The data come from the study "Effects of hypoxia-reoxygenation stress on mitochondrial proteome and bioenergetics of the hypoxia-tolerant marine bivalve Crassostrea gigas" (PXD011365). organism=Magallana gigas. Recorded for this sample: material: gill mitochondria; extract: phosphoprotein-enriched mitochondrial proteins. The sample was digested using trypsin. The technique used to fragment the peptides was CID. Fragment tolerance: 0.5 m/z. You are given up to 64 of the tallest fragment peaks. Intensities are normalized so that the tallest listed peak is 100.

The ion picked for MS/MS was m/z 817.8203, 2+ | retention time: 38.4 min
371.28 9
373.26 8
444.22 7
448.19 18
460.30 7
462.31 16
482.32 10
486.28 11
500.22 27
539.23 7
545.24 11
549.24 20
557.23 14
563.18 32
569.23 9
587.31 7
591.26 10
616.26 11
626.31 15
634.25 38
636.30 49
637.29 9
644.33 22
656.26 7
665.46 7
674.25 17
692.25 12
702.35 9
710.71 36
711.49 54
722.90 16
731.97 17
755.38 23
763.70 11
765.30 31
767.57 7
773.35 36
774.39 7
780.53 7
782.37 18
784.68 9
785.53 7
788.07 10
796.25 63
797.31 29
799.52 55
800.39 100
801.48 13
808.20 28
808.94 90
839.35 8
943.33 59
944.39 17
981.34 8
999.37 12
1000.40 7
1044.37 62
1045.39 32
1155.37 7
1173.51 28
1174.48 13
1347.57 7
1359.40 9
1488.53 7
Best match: ATDC(pam)ETFC(cam)SSGEEK
Assignment confidence: 85%
Theoretical neutral mass: 1633.6236 Da; Mass error: +1.5 ppm; Intensity explained: 50%; Backbone bonds with an ion: 12 of 13; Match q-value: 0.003; Observed mass: 1633.626 Da
Fragment ions: 462.31 = y4 | 549.24 = y5 | 636.30 = y6 | 796.25 = y7 | 943.33 = y8 | 1044.37 = y9 | 1173.51 = y10 | 587.31 = y10(2+) | 1347.57 = y11 | 731.97 = y12(2+) | 782.37 = y13(2+) | 591.26 = b5 | 692.25 = b6 | 839.35 = b7 | 999.37 = b8 | 1359.40 = b12 | 1488.53 = b13 | 665.46 = y11-H2O(2+) | 722.90 = y12-H2O(2+) | 674.25 = b6-H2O | 981.34 = b8-H2O | 563.18 = a5 | 808.94 = parent-H2O(2+) | 637.29 = y6 13C | 797.31 = y7 13C | 944.39 = y8 13C | 1000.40 = b8 13C | 1045.39 = y9 13C | 1174.48 = y10 13C